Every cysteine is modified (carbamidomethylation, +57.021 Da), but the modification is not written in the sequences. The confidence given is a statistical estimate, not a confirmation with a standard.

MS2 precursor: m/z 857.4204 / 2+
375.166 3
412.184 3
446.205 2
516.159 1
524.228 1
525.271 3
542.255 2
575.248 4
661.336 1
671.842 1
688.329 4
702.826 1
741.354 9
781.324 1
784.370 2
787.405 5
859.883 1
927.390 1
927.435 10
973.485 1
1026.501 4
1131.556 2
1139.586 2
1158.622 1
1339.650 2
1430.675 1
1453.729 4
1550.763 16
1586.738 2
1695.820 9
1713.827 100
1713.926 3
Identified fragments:
y4: 542.255
y6 +AQ: 741.354
y7 +W: 927.435
y8 +V: 1026.501
y9 +L: 1139.586
y11 +AE: 1339.650
y12 +N: 1453.729
y13 +P: 1550.763
b3 +YPN: 375.166
b4 +A: 446.205
b5 +E: 575.248
b6 +L: 688.329
b7 +V: 787.405
b8 +W: 973.485
b12: 1430.675
b13^2+ +H: 784.370
y11-18^2+: 661.336
parent: 1713.827
internal PNAE: 412.184
internal PNAEL: 525.271
First choice: YPNAELVWAQEEHK (99%)
Modifications: none | Formula: C78H112N20O24 | Precursor mass error: +6.1 ppm | Matched intensity: 87% | Cleavages seen: 11 of 13 | Precursor neutral mass: 1712.826 Da

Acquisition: Proteins were digested with trypsin. Tandem mass spectra were obtained on timsTOF Pro.